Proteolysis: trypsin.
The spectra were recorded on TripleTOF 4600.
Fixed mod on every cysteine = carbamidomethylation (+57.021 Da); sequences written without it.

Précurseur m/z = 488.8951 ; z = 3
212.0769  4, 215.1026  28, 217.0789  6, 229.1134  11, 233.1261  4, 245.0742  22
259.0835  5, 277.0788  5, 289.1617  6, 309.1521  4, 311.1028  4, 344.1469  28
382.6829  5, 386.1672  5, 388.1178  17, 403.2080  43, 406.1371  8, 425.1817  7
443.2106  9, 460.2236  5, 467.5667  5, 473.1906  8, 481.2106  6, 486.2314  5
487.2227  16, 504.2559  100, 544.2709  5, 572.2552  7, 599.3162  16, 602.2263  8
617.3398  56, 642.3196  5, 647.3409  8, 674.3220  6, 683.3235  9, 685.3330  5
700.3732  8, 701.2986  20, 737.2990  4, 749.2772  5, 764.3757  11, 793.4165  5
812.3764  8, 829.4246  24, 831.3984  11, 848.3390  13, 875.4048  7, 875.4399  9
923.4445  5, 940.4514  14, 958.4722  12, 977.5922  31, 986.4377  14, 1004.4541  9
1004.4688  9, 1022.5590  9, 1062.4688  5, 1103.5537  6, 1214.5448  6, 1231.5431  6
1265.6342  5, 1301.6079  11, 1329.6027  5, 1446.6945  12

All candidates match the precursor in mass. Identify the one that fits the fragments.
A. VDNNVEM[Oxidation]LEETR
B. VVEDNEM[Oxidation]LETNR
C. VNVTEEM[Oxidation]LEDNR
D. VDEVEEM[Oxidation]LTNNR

Candidate D, VDEVEEM[Oxidation]LTNNR.

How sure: 0.99
Peak labels: y(4) = 504.2559; y(5) = 617.3398; y(3) = 403.2080; b(2) = 215.1026; b(3) = 344.1469; b(6) = 701.2986; y(4)-17 = 487.2227; y(5)-18 = 599.3162; b(7) = 848.3390; y(6) = 764.3757; y(11)-64 = 1301.6079; b(4) = 443.2106; y(8)-18 = 1004.4541; internal DEVE = 473.1906; y(6)-64 = 700.3732; b(5) = 572.2552; y(7)-18 = 875.4048; y(2) = 289.1617; b(9) = 1062.4688; y(6)^2 = 382.6829